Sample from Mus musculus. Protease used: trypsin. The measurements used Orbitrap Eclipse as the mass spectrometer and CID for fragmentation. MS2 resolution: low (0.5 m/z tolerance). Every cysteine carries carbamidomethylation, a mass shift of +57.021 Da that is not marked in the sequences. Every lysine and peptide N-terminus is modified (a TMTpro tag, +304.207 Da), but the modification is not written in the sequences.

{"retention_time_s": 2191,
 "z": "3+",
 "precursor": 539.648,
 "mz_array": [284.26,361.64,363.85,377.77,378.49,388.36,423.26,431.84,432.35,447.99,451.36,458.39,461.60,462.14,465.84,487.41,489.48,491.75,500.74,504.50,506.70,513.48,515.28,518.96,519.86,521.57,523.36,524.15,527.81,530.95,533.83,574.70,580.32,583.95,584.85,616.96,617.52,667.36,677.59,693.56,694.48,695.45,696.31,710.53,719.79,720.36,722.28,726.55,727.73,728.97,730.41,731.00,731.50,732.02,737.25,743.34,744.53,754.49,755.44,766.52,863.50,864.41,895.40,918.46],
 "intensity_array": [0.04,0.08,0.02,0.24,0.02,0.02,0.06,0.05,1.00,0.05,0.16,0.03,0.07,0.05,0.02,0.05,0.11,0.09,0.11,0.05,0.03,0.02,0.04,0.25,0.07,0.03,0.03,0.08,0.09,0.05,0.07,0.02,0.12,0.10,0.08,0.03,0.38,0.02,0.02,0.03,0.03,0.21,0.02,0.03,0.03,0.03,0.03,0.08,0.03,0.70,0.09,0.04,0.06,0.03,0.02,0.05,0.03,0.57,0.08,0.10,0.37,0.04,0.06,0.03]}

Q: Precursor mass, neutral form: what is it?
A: That works out to 1615.922 Da: (m/z − 1.00728) × 3.

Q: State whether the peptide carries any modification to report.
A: No, none to report.

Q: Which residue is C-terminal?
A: Lysine, K.

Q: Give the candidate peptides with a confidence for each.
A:
- AIQHPADEK [almost certain, 99%]

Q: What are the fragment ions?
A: 377.77 b4^2, 432.35 y5^2, 451.36 y1, 489.48 b2, 491.75 y6-H2O^2, 500.74 y6^2, 580.32 y2, 583.95 b8^2, 617.52 b3, 695.45 y3, 696.31 y3 13C, 754.49 b4, 755.44 b4 13C, 766.52 y4, 863.50 y5, 864.41 y5 13C

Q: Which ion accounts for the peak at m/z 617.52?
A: Assignment for m/z 617.52: b3, i.e. the first 3 residues (AIQ), charge 1+.